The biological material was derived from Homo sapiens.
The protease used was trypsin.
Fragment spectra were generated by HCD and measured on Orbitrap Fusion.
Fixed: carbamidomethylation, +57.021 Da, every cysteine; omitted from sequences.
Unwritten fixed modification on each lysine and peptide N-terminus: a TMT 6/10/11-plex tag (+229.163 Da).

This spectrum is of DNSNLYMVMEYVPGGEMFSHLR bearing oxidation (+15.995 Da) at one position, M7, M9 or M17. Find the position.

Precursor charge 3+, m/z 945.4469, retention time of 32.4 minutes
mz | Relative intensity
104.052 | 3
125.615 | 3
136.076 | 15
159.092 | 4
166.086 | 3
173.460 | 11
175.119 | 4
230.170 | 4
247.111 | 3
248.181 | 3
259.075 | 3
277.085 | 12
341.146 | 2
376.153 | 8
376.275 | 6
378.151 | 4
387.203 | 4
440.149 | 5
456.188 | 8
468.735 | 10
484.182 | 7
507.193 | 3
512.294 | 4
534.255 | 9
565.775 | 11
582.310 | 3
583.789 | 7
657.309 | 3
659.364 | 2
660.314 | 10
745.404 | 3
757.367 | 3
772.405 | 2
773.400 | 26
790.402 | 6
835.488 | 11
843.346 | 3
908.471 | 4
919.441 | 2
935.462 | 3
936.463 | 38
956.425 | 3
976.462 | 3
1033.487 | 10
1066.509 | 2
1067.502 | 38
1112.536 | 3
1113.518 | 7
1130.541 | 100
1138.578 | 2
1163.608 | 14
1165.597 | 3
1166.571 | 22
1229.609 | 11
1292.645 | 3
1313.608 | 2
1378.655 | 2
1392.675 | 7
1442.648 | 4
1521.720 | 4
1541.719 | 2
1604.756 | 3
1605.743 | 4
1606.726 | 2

M9 is the modified position, so the peptide reads DNSNLYMVM[Oxidation]EYVPGGEMFSHLR. On the basis of b7 at 1067.502 and b8 at 1166.571, the site that fits is M9, not M7. y10(2+) at 565.775, y10 at 1130.541 and y11 at 1229.609: consistent with M9, not with M17.

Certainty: 0.99
Annotation: 1130.541 [y10], 936.463 [b6], 1067.502 [b7], 773.400 [b5], 1166.571 [b8], 136.076 [immonium Y], 277.085 [internal-M[Oxidation]E], 565.775 [y10(2+)], 1229.609 [y11], 660.314 [b4], 1033.487 [y9], 376.153 [internal-VM[Oxidation]E], 1113.518 [y10-NH3], 1392.675 [y12], 790.402 [y6], 440.149 [internal-M[Oxidation]EY], 230.170 [whole tag], 1521.720 [y13], 908.471 [a6], 512.294 [y4], 1442.648 [b10], 378.151 [internal-MVM[Oxidation]], 175.119 [y1], 247.111 [internal-VM[Oxidation]], 976.462 [y8], 259.075 [internal-M[Oxidation]E-H2O], 745.404 [a5], 1112.536 [y10-H2O], 104.052 [immonium M], 507.193 [internal-MVM[Oxidation]E], 1604.756 [y14-CH4SO], 341.146 [internal-PGGE], 659.364 [y5], 1541.719 [b11-CH4SO], 919.441 [y7], 1313.608 [b9], 1138.578 [a8], 1378.655 [b10-CH4SO]